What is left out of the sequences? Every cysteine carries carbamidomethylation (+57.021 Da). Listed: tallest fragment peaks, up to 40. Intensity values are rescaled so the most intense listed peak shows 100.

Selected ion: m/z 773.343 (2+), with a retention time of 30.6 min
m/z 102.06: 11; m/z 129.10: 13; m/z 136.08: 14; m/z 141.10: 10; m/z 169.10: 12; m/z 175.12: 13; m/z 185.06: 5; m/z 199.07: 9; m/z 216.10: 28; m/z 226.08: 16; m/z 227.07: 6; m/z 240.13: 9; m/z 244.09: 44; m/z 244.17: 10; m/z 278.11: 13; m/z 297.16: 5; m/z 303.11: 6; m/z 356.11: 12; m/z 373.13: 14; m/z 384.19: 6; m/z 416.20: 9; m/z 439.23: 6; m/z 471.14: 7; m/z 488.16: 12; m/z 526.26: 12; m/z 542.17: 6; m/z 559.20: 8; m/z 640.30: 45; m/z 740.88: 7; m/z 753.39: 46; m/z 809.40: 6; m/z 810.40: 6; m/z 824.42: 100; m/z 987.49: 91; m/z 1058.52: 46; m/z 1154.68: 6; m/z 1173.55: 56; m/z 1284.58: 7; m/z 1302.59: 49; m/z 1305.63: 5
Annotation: y1 +R = 175.12, y3 +YT = 439.23, y4 +S = 526.26, y5 +N = 640.30, y6 +I = 753.39, y7 +A = 824.42, y8 +Y = 987.49, y9 +A = 1058.52, y10 +D = 1173.55, y11 +Q[Deamidated] = 1302.59, b2 +NE = 244.09, b3 +Q[Deamidated] = 373.13, b4 +D = 488.16, b5 +A = 559.20, y11-H2O = 1284.58, b2-H2O = 226.08, b2-NH3 = 227.07, b3-NH3 = 356.11, b4-NH3 = 471.14, b5-NH3 = 542.17, a2 = 216.10, imm(E) = 102.06, imm(Y) = 136.08
Peptide candidates:
1. NEQ[Deamidated]DAYAINSYTR (confidence 0.99)
Mods: deamidation on Q3; Elemental formula: C65H96N18O26; Explained intensity: 82%; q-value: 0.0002; Source protein: Acetyl-CoA acetyltransferase, mitochondrial (ACAT1, P24752); Protein positions: 209-221; Order not fixed by the main ion series: N1-E2, Y11-T12

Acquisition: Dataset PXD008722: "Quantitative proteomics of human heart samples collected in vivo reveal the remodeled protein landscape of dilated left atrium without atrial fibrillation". Taxon: Homo sapiens. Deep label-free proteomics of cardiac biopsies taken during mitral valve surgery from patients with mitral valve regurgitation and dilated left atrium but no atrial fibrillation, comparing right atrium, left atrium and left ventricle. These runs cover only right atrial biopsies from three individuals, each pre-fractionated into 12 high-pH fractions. Experimental condition: material: right atrium biopsy; clinical group: mitral valve regurgitation; fraction: 9. Proteins were subjected to digestion with trypsin. The fragmentation method was HCD, and the measurements were made on Q Exactive.